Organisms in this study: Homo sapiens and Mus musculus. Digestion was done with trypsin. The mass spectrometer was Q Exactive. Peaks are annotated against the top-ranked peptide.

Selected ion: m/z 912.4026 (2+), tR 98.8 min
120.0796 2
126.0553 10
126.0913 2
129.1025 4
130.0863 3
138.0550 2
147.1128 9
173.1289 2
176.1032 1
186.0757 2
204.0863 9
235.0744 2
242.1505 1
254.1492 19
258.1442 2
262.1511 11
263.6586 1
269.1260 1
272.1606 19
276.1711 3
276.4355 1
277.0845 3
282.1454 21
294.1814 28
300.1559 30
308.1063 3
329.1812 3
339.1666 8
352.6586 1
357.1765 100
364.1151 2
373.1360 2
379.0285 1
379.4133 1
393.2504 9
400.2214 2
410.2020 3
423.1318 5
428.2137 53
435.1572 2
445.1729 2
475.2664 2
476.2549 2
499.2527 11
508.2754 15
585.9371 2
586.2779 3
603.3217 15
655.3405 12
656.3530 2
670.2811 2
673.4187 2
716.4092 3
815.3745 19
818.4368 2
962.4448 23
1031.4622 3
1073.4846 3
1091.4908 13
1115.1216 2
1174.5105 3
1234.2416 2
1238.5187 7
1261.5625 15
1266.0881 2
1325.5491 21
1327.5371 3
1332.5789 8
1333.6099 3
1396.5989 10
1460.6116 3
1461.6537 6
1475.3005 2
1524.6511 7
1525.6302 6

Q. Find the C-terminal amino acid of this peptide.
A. Lysine, i.e. K.

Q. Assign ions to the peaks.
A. 147.11 [y1] | 294.18 [y2] | 393.25 [y3] | 508.28 [y4] | 655.34 [y5] | 815.37 [y6] | 962.44 [y7] | 1091.49 [y8] | 1238.52 [y9] | 1325.55 [y10] | 1396.60 [y11] | 1524.65 [y13] | 300.16 [b3] | 357.18 [b4] | 428.21 [b5] | 499.25 [b6] | 586.28 [b7] | 129.10 [y1-H2O] | 130.09 [y1-NH3] | 276.17 [y2-H2O] | 1073.48 [y8-H2O] | 1261.56 [y10-CH4SO] | 282.15 [b3-H2O] | 339.17 [b4-H2O] | 410.20 [b5-H2O] | 272.16 [a3] | 329.18 [a4] | 400.22 [a5] | 235.07 [SM(ox) internal] | 242.15 [IGA internal] | 258.14 [SIG internal] | 277.08 [M(ox)E internal] | 308.11 [FC(cam) internal] | 364.12 [SM(ox)E internal] | 423.13 [C(cam)FD internal] | 435.16 [ASM(ox)E internal] | 120.08 [imm. F]

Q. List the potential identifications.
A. (ac)-GSIGAASM(ox)EFC(cam)FDVFK
Reliability: 99%
Other possibilities: -

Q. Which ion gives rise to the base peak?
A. m/z 357.1765 is b4: the first 4 residues (GSIG), charge 1+.

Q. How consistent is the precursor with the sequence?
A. Taking 912.4026 as the calculated m/z, the error equals 0.0 ppm.